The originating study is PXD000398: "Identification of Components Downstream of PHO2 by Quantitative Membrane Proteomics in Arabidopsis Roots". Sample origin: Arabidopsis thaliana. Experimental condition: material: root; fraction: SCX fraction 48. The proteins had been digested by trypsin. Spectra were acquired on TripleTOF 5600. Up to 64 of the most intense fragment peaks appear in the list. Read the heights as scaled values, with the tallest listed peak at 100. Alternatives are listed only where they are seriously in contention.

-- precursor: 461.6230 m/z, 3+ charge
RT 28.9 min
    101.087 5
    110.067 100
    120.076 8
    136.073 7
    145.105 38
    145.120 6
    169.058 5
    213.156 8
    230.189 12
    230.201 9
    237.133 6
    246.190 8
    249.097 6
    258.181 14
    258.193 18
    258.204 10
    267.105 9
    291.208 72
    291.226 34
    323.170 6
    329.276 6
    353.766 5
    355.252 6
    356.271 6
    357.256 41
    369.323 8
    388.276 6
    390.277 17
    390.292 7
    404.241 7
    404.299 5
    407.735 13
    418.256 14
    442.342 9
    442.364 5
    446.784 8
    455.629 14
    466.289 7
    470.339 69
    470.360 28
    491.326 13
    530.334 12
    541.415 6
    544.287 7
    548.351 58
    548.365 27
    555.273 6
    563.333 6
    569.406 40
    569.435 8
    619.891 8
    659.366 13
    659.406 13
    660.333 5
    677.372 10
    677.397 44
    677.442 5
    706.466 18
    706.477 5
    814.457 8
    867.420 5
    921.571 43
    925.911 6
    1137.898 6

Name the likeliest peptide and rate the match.
(+144.10)-IVLVHEGTVK(+144.10)
Confidence: 0.99

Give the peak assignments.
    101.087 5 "n/a"
    110.067 100 "H immonium"
    120.076 8 "n/a"
    136.073 7 "n/a"
    145.105 38 "n/a"
    145.120 6 "n/a"
    169.058 5 "n/a"
    213.156 8 "n/a"
    230.189 12 "n/a"
    230.201 9 "a1"
    237.133 6 "n/a"
    246.190 8 "n/a"
    249.097 6 "n/a"
    258.181 14 "n/a"
    258.193 18 "b1"
    258.204 10 "n/a"
    267.105 9 "n/a"
    291.208 72 "y1"
    291.226 34 "n/a"
    323.170 6 "n/a"
    329.276 6 "n/a"
    353.766 5 "n/a"
    355.252 6 "n/a"
    356.271 6 "n/a"
    357.256 41 "b2"
    369.323 8 "n/a"
    388.276 6 "n/a"
    390.277 17 "y2"
    390.292 7 "n/a"
    404.241 7 "n/a"
    404.299 5 "n/a"
    407.735 13 "y6^2+"
    418.256 14 "b6^2+"
    442.342 9 "a3"
    442.364 5 "n/a"
    446.784 8 "n/a"
    455.629 14 "precursor-18^3+"
    466.289 7 "n/a"
    470.339 69 "b3"
    470.360 28 "n/a"
    491.326 13 "y3"
    530.334 12 "y4-18"
    541.415 6 "a4"
    544.287 7 "n/a"
    548.351 58 "y4"
    548.365 27 "n/a"
    555.273 6 "n/a"
    563.333 6 "y9^2+"
    569.406 40 "b4"
    569.435 8 "n/a"
    619.891 8 "n/a"
    659.366 13 "y5-18"
    659.406 13 "n/a"
    660.333 5 "n/a"
    677.372 10 "n/a"
    677.397 44 "y5"
    677.442 5 "n/a"
    706.466 18 "n/a"
    706.477 5 "b5"
    814.457 8 "y6"
    867.420 5 "n/a"
    921.571 43 "n/a"
    925.911 6 "n/a"
    1137.898 6 "n/a"

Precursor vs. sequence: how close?
The calculated m/z equals 461.6252; accordingly, the error equals -4.7 ppm.

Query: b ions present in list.
b1, b2, b3, b4, b5 and b6.

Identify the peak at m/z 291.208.
m/z 291.208 is identified as y1, representing the last residue (K), charge 1+.